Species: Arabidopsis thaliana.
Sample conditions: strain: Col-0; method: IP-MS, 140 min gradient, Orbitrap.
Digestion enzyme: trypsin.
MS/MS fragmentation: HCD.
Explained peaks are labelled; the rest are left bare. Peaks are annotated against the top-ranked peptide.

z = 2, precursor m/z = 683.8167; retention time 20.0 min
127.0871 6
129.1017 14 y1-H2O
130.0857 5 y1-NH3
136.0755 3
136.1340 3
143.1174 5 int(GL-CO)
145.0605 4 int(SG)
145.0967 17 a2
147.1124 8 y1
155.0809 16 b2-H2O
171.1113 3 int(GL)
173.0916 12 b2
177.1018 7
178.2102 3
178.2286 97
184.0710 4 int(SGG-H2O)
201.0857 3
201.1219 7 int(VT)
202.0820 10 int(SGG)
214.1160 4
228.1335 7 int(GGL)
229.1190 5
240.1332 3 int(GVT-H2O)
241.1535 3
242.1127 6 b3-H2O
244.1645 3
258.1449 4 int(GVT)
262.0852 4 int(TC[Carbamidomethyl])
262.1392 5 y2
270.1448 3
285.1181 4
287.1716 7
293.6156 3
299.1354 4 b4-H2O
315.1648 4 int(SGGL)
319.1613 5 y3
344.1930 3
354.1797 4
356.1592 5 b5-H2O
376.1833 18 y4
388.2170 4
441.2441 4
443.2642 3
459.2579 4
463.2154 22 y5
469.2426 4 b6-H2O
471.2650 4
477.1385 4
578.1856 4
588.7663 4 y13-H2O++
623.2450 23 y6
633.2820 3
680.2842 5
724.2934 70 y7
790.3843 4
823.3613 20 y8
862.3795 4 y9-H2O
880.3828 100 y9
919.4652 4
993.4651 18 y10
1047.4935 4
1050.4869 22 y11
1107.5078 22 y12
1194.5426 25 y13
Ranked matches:
* ATSGGLGVTC[Carbamidomethyl]SGGDK - 99%
Modified residues: carbamidomethylation on C10
Molecular formula: C53H91N17O23S
Theoretical neutral mass: 1365.6194 Da
Cleavages seen: 13 of 14
Precursor neutral mass: 1365.619 Da